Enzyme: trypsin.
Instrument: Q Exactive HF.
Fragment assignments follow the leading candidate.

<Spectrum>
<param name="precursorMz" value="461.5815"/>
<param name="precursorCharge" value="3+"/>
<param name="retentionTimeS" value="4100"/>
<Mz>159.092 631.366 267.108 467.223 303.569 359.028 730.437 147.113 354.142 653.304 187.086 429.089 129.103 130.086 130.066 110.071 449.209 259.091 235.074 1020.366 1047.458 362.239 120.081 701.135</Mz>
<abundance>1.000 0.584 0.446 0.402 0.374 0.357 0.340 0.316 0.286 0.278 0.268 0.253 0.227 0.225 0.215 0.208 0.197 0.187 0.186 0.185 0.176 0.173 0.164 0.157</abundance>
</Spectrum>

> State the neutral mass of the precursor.
Take the m/z, subtract 1.00728, multiply what remains by 3, and you get 1381.723 Da.

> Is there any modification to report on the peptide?
No, none to report.

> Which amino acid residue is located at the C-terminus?
Lysine, symbol K.

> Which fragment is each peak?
[(147.11, "y1"), (631.37, "y5"), (730.44, "y6"), (267.11, "b2"), (354.14, "b3"), (467.22, "b4"), (653.30, "b5"), (129.10, "y1-H2O"), (130.09, "y1-NH3"), (449.21, "b4-H2O"), (259.09, "internal EE"), (110.07, "immonium H"), (159.09, "immonium W")]

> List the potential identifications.
HESLWVEELLK
Match confidence: very high, 99%
Close rivals: none